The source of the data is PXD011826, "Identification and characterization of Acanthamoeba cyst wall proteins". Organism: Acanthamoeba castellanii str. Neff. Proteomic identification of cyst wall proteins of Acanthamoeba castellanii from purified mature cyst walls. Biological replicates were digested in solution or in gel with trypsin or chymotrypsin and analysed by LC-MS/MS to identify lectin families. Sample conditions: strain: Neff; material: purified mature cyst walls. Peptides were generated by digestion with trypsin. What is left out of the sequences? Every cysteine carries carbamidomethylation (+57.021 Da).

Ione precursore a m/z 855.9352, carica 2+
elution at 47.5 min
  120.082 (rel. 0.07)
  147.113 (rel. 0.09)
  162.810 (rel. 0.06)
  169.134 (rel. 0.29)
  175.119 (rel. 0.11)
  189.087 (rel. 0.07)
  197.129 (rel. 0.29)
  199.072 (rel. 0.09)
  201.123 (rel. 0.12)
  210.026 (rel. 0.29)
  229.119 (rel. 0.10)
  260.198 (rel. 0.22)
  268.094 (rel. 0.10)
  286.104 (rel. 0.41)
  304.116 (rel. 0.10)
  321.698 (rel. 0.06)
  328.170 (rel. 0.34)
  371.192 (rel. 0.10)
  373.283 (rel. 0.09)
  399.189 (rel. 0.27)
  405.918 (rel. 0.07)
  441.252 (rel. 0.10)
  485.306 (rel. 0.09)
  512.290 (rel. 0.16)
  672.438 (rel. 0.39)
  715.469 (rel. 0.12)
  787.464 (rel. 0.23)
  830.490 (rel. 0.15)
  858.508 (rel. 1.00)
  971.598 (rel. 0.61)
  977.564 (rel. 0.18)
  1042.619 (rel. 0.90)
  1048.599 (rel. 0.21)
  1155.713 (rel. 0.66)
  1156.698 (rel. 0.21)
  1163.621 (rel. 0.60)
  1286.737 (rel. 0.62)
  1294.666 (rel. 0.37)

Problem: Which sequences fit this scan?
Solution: DTSLMDAFDSALAIIK
Confidence: 0.99
Runners-up: nothing close

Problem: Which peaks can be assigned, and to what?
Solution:
  147.113 y1
  260.198 y2
  373.283 y3
  715.469 y7
  830.490 y8
  977.564 y9
  1048.599 y10
  1163.621 y11
  1294.666 y12
  304.116 b3
  199.072 b2-H2O
  286.104 b3-H2O
  399.189 b4-H2O
  189.087 a2
  120.082 imm(F)
Another precursor seems to contribute: VEPVMLAIADGLTLLR (2+), giving y1 175.119, b2 229.119, y6 672.438, y7 787.464, y8 858.508, y10 1042.619, y11 1155.713